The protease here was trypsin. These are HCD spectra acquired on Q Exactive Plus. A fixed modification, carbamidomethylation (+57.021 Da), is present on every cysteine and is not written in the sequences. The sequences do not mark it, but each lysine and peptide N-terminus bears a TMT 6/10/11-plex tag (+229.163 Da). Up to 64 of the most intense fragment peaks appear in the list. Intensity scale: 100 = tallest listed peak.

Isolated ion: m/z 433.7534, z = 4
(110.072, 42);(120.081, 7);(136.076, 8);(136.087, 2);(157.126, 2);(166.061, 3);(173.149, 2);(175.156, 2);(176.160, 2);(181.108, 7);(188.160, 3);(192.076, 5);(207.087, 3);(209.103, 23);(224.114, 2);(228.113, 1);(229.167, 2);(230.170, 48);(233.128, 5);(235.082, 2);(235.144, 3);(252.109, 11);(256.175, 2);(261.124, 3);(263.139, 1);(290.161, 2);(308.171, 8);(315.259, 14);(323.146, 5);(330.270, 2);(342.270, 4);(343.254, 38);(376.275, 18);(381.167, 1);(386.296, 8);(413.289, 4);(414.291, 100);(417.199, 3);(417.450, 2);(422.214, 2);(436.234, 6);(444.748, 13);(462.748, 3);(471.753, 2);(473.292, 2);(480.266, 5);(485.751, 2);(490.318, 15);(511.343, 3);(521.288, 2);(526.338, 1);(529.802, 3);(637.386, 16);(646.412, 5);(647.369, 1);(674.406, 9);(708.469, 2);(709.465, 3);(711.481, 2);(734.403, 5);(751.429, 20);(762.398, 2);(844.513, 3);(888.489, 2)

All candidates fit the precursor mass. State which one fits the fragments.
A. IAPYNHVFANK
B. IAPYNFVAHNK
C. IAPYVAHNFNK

Answer C: IAPYVAHNFNK. How many b and y ions does each candidate match? 7 for A, 7 for B and 13 for C.

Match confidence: near certain
Fragment assignments:
376.275  y1 +K
490.318  y2 +N
637.386  y3 +F
751.429  y4 +N
888.489  y5 +H
444.748  y5++
480.266  y6++ +A
529.802  y7++ +V
343.254  b1 +I
414.291  b2 +A
511.343  b3 +P
674.406  b4 +Y
844.513  b6 +VA
473.292  y2-NH3
734.403  y4-NH3
436.234  y5-NH3++
471.753  y6-NH3++
521.288  y7-NH3++
315.259  a1
386.296  a2
646.412  a4
181.108  internal AH-CO
209.103  internal AH
224.114  internal HN-CO
233.128  internal PY-CO
235.144  internal YV-CO
252.109  internal HN
261.124  internal PY
263.139  internal YV
308.171  internal VAH
323.146  internal AHN
422.214  internal VAHN
110.072  immonium H
120.081  immonium F
136.076  immonium Y
230.170  intact tag